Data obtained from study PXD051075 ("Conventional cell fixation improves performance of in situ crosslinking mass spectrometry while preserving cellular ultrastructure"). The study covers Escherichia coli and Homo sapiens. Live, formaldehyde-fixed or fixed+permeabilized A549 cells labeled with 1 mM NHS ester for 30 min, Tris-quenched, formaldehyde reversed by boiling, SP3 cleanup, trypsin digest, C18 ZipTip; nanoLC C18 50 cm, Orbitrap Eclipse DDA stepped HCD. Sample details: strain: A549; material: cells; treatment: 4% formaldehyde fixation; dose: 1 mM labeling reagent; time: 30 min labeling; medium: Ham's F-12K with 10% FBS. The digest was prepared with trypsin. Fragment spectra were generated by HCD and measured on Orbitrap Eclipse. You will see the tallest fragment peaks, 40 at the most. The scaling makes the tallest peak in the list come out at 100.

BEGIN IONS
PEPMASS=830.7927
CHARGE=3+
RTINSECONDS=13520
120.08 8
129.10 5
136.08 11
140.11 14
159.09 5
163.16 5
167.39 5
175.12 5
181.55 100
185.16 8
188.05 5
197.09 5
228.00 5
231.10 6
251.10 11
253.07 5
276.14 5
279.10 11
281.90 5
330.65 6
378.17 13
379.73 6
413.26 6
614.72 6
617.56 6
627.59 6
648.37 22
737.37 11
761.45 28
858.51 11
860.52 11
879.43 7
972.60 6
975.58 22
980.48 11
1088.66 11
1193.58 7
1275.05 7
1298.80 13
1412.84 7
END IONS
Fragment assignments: y1 +R at 175.12 | y5 at 648.37 | y6 +L at 761.45 | y8 +TL at 975.58 | y9 +L at 1088.66 | y11 +PL at 1298.80 | y12 +N at 1412.84 | b2 +DY at 279.10 | b3 +V at 378.17 | a2 at 251.10 | imm Y at 136.08
Top hit: DYVLNC(+57.02)SILNPLLTLLTK(+56.03)STR (confidence 30%); or something unlisted (confidence 70%)